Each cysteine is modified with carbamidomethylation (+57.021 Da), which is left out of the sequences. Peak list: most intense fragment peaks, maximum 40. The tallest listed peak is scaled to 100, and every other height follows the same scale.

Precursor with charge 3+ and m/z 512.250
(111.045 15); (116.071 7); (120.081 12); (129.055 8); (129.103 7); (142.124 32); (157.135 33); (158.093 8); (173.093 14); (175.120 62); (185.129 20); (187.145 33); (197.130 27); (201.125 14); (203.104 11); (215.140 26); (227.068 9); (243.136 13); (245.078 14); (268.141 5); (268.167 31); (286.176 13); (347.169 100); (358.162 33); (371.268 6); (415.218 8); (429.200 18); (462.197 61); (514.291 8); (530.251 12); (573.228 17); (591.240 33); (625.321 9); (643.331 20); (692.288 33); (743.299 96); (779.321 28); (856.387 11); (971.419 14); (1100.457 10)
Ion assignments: y1 +R = 175.120, y3 +GD = 347.169, y4 +D = 462.197, y5 +E = 591.240, y6 +T = 692.288, y7 +S = 779.321, b2 +IT = 215.140, b3 +A = 286.176, b6 +LED = 643.331, y1-NH3 = 158.093, y5-H2O = 573.228, b2-H2O = 197.130, b3-H2O = 268.167, b6-H2O = 625.321, a2 = 187.145, int AL-CO = 157.135, int TA = 173.093, int AL = 185.129, int IS = 201.125, int ED-H2O = 227.068, int LE = 243.136, int ED = 245.078, int LED = 358.162, int TALE = 415.218, int ALED = 429.200
Best candidate: ITALEDISTEDGDR - 0.99
Modified residues: none | Elemental formula: C62H103N17O28 | Monoisotopic mass: 1533.7158 Da | Cleavages seen: 9 of 13 | Protein's organism: Homo sapiens | Precursor neutral mass: 1533.728 Da | Stretches of unproven order: I1-T2, L4-D6, G12-D13

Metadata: Species of origin: Homo sapiens. The digest was prepared with trypsin. Fragmentation method: HCD.